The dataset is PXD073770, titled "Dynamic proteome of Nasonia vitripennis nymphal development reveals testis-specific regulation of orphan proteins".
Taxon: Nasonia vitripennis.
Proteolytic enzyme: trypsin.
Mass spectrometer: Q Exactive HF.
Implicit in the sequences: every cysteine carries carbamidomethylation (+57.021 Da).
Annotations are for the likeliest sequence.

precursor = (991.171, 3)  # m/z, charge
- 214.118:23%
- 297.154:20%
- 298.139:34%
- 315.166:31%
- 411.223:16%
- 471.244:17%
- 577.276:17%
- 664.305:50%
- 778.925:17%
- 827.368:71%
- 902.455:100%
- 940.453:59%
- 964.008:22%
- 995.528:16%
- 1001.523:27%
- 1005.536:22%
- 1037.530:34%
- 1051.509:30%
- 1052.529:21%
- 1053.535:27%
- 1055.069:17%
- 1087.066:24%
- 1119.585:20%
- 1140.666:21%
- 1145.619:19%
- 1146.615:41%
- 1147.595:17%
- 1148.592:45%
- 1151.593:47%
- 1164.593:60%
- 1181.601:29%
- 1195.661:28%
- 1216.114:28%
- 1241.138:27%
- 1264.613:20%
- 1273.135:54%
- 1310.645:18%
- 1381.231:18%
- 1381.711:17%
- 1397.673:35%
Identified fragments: 577.276 -> y4+, 664.305 -> y5+ +S, 827.368 -> y6+ +Y, 940.453 -> y7+ +L, 1053.535 -> y8+ +L, 1181.601 -> y9+ +Q, 1310.645 -> y10+ +E, 1397.673 -> y11+ +S, 1051.509 -> b9+, 1164.593 -> b10+ +L, 298.139 -> PAE internal, 411.223 -> LPAE internal
Best match: LSFKDPDTFLPAEISEQLLYSLCER (90%)
Elemental formula: C134H207N31O43S | Calculated monoisotopic mass: 2970.4685 Da | Share of listed intensity explained: 36% | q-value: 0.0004 | Precursor neutral mass: 2970.491 Da | Order not fixed by the main ion series: L1-F9, P11-I14, L22-R25